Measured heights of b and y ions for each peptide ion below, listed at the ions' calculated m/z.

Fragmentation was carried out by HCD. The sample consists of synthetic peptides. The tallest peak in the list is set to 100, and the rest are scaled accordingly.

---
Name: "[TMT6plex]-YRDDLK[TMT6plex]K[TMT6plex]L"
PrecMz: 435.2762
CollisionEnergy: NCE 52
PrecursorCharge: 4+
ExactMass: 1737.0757
x: [132.102, 275.171, 332.684, 390.198, 393.234, 423.812, 446.740, 480.355, 489.360, 549.335, 664.362, 779.389, 892.473]
I: [9, 38, 59, 100, 81, 10, 3, 4, 59, 6, 8, 20, 17]
assignment: ["y1", "b2++", "b3++", "b4++", "b1", "y3++", "b5++", "y4++", "y2", "b2", "b3", "b4", "b5"]

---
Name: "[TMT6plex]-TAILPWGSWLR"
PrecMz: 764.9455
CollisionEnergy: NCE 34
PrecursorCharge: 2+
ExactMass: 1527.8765
x: [175.119, 288.203, 331.218, 402.255, 451.238, 474.282, 515.339, 561.314, 618.336, 628.423, 804.415, 901.468, 911.555, 968.577, 1014.552, 1055.609, 1127.636, 1198.673, 1241.688, 1354.772]
I: [42, 5, 40, 49, 3, 3, 76, 2, 6, 100, 4, 76, 7, 5, 27, 10, 16, 18, 5, 6]
assignment: ["y1", "y2", "b1", "b2", "y7++", "y3", "b3", "y4", "y5", "b4", "y6", "y7", "b6", "b7", "y8", "b8", "y9", "y10", "b9", "b10"]

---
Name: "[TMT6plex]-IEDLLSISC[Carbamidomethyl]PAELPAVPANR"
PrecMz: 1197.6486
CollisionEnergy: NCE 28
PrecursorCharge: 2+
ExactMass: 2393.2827
x: [175.119, 289.162, 343.254, 360.199, 457.252, 472.297, 556.320, 587.324, 627.357, 700.408, 724.410, 813.492, 837.494, 900.524, 966.537, 1013.608, 1100.640, 1134.627, 1260.671, 1294.657, 1381.689, 1494.773, 1557.803, 1581.805, 1670.887, 1694.889, 1807.974, 1938.046]
I: [8, 2, 16, 1, 100, 14, 6, 54, 2, 19, 41, 29, 18, 15, 3, 15, 8, 16, 8, 4, 12, 2, 3, 5, 3, 1, 2, 2]
assignment: ["y1", "y2", "b1", "y3", "y4", "b2", "y5", "b3", "y6", "b4", "y7", "b5", "y8", "b6", "y9", "b7", "b8", "y11", "b9", "y12", "y13", "y14", "b12", "y15", "b13", "y16", "y17", "b16"]

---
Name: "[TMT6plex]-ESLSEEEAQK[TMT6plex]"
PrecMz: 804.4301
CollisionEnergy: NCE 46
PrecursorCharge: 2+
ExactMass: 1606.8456
x: [359.213, 376.276, 446.245, 504.334, 559.329, 575.371, 646.361, 704.414, 775.404, 833.457, 904.446, 962.499, 1033.489, 1049.531, 1104.526, 1232.584, 1249.647]
I: [100, 52, 97, 22, 37, 24, 31, 9, 31, 5, 27, 2, 18, 3, 5, 2, 2]
assignment: ["b1", "y1", "b2", "y2", "b3", "y3", "b4", "y4", "b5", "y5", "b6", "y6", "b7", "y7", "b8", "b9", "y9"]

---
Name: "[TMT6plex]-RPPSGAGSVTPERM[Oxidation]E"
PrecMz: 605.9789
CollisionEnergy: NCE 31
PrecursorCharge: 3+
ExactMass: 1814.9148
x: [148.060, 295.096, 334.208, 339.150, 362.719, 386.271, 389.674, 398.237, 426.748, 451.197, 470.264, 519.798, 570.322, 677.292, 683.370, 715.833, 778.340, 877.408, 939.521, 1021.462]
I: [2, 8, 8, 10, 5, 8, 5, 7, 6, 15, 18, 32, 100, 26, 29, 3, 12, 4, 2, 2]
assignment: ["y1", "y2", "b4++", "y5++", "b5++", "b1", "y6++", "b6++", "b7++", "y3", "b8++", "b9++", "b10++", "y5", "b12++", "y14++", "y6", "y7", "b8", "y9"]

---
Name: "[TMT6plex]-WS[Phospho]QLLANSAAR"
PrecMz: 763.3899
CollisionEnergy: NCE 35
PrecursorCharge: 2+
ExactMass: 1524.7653
x: [175.119, 246.156, 317.193, 404.225, 416.250, 518.268, 583.248, 589.305, 702.389, 711.306, 815.473, 824.391, 937.475, 943.532, 1008.512, 1110.530]
I: [100, 10, 12, 20, 84, 21, 9, 47, 40, 6, 28, 20, 13, 51, 7, 7]
assignment: ["y1", "y2", "y3", "y4", "b1", "y5", "b2", "y6", "y7", "b3", "y8", "b4", "b5", "y9", "b6", "y10"]

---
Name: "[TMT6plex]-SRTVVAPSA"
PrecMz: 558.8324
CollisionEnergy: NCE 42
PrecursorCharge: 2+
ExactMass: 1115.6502
x: [177.087, 274.140, 317.202, 337.213, 345.177, 386.748, 422.266, 470.793, 473.303, 514.309, 574.351, 673.419, 772.488, 800.462, 843.525]
I: [25, 100, 4, 31, 11, 48, 48, 21, 6, 12, 6, 22, 40, 2, 35]
assignment: ["y2", "y3", "b1", "b4++", "y4", "b5++", "b6++", "b7++", "b2", "b8++", "b3", "b4", "b5", "y8", "b6"]

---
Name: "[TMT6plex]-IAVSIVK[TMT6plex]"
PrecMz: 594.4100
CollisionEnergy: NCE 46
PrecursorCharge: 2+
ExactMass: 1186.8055
x: [343.254, 376.276, 414.291, 475.344, 513.360, 588.428, 600.392, 675.460, 713.476, 774.529, 812.544, 845.566]
I: [84, 68, 100, 46, 50, 14, 64, 29, 14, 10, 6, 16]
assignment: ["b1", "y1", "b2", "y2", "b3", "y3", "b4", "y4", "b5", "y5", "b6", "y6"]

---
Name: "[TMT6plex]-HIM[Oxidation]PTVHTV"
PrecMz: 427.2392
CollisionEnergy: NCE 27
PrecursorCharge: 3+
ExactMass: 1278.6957
x: [110.071, 118.086, 184.118, 219.134, 240.660, 314.178, 327.184, 356.193, 362.704, 367.229, 400.702, 413.228, 455.261, 462.762, 480.313, 531.292, 556.309, 581.816, 627.349, 653.362, 800.397, 825.449, 924.517]
I: [36, 2, 4, 26, 28, 77, 11, 12, 1, 100, 3, 11, 3, 8, 53, 13, 4, 2, 14, 41, 2, 2, 8]
assignment: ["immonium H", "y1", "b1++", "y2", "b2++", "b3++", "y6++", "y3", "b4++", "b1", "y7++", "b5++", "y4", "b6++", "b2", "b7++", "y5", "b8++", "b3", "y6", "y7", "b5", "b6"]

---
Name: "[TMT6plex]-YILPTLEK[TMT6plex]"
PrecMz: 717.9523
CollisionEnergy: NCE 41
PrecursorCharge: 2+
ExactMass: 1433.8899
x: [376.276, 393.234, 408.755, 505.318, 506.318, 618.402, 619.402, 719.450, 816.503, 817.502, 929.587, 930.586, 1042.671, 1059.629]
I: [34, 100, 1, 27, 78, 15, 39, 8, 56, 12, 12, 3, 4, 1]
assignment: ["y1", "b1", "y5++", "y2", "b2", "y3", "b3", "y4", "y5", "b5", "y6", "b6", "y7", "b7"]

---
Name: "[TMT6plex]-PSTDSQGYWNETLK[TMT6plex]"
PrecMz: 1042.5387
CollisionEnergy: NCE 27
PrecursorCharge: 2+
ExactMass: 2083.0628
x: [376.276, 414.255, 489.360, 515.303, 590.407, 630.330, 717.362, 719.450, 833.493, 845.420, 902.442, 1019.572, 1065.505, 1182.636, 1239.657, 1251.584, 1365.627, 1367.716, 1454.748, 1494.670, 1569.775, 1595.718, 1708.802]
I: [64, 11, 20, 10, 29, 100, 10, 9, 13, 16, 7, 17, 16, 4, 10, 5, 3, 2, 19, 5, 2, 2, 2]
assignment: ["y1", "b2", "y2", "b3", "y3", "b4", "b5", "y4", "y5", "b6", "b7", "y6", "b8", "y7", "y8", "b9", "b10", "y9", "y10", "b11", "y11", "b12", "b13"]

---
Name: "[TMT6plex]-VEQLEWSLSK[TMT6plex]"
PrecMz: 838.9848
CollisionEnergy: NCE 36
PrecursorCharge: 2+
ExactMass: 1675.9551
x: [329.239, 376.276, 458.281, 463.308, 576.392, 586.340, 663.424, 699.424, 828.466, 849.503, 978.546, 1014.546, 1091.630, 1101.578, 1214.662, 1219.688, 1301.694, 1348.731]
I: [98, 83, 100, 88, 42, 96, 71, 54, 94, 66, 40, 27, 20, 22, 9, 11, 6, 13]
assignment: ["b1", "y1", "b2", "y2", "y3", "b3", "y4", "b4", "b5", "y5", "y6", "b6", "y7", "b7", "b8", "y8", "b9", "y9"]

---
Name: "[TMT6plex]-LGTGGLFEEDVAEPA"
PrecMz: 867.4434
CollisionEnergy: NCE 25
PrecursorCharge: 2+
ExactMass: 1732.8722
x: [187.108, 316.150, 501.323, 728.450, 875.519, 1004.561, 1133.604, 1248.631, 1347.699, 1418.736, 1547.779]
I: [100, 3, 3, 18, 21, 8, 8, 25, 10, 11, 50]
assignment: ["y2", "y3", "b3", "b6", "b7", "b8", "b9", "b10", "b11", "b12", "b13"]

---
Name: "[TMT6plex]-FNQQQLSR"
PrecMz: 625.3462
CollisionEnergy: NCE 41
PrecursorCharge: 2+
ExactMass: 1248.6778
x: [175.119, 262.151, 375.235, 377.239, 491.282, 503.294, 619.340, 631.352, 747.399, 759.411, 873.454, 875.457, 988.541]
I: [100, 24, 15, 53, 69, 15, 70, 14, 68, 16, 36, 51, 8]
assignment: ["y1", "y2", "y3", "b1", "b2", "y4", "b3", "y5", "b4", "y6", "y7", "b5", "b6"]